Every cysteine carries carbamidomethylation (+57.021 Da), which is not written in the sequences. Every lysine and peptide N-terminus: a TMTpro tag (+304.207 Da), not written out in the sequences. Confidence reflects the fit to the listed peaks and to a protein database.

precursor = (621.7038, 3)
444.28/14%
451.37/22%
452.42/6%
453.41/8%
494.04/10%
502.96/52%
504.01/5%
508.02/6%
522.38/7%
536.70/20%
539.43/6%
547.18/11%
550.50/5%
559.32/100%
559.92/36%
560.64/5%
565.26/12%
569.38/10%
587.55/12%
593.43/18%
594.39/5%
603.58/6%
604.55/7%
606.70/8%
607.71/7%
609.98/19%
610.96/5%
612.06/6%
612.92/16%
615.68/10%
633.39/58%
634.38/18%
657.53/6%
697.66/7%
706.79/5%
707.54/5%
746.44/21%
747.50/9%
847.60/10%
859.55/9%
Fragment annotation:
| m/z | ion |
|---|---|
| 633.39 | y5 |
| 746.44 | y6 |
| 859.55 | y7 |
| 502.96 | b7^2+ |
| 494.04 | b7-H2O^2+ |
| 559.32 | b8^2+ or y10^2+ |
Sequences that fit: {"SEILSAVLIPLTM[Oxidation]R": "fairly high"}
Modified residues: oxidation on M13
Calculated mass: 1862.0872 Da
Mass error: +1.3 ppm
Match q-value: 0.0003
From protein: Alpha-ketoglutarate-dependent dioxygenase FTO (Fto, Q2A121)
Location: 429-442
Taxon: Rattus norvegicus
Observed mass: 1862.090 Da
Residues whose order the peaks leave open: S1-V7, P10-R14

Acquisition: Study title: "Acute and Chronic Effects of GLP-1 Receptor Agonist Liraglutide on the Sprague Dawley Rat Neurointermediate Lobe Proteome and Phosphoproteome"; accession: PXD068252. The sample derives from Rattus norvegicus. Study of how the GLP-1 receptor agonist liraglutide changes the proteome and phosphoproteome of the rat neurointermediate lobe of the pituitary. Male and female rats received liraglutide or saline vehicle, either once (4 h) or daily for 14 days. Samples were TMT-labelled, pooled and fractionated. Sample conditions: material: neurointermediate lobe of pituitary; strain: Sprague Dawley; fraction: 12. Peptides were produced with trypsin as the protease. Instrument used: Orbitrap Fusion Lumos. Fragmentation used: CID. The fragment scans are low resolution (about ±0.5 m/z).